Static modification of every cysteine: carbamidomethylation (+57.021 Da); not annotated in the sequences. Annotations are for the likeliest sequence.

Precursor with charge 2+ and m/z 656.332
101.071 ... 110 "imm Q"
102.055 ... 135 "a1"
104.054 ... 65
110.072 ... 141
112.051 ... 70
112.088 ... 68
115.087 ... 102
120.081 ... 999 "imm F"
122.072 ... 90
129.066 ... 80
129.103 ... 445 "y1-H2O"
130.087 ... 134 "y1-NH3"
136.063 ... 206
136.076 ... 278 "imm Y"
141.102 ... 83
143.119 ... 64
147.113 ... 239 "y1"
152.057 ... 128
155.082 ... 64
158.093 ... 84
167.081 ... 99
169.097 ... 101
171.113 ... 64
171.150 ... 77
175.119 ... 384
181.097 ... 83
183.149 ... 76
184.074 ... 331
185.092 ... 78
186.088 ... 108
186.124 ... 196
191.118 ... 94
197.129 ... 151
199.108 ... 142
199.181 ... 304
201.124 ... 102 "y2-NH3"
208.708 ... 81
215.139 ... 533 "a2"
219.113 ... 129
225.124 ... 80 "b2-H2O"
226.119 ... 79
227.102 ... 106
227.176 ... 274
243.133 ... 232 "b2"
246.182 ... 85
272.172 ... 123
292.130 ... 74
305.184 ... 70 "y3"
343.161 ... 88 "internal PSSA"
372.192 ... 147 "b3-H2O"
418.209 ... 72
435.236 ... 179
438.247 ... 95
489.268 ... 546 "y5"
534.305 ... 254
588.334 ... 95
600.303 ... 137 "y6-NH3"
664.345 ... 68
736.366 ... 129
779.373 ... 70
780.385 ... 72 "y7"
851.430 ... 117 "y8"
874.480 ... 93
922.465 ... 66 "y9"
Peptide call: ELFAAYQPSSAK [almost certain]
Bond coverage: 7 of 11
Protein: Grp1p (NCU07735, Q7S8Q6)
Position in protein: 247-258
Observed mass: 1310.649 Da

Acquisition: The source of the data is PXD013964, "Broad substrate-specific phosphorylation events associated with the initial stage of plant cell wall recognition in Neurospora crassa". Organism: Neurospora crassa. The sample: strain: FGSC 2489; genotype: wild type; medium: Vogel's salts, pre-grown on 2% sucrose; treatment: glucomannodextrins; dose: 2 mM; time: 2 minute; extract: IMAC phosphopeptide enrichment. Proteins were subjected to digestion with trypsin. MS used: Q Exactive.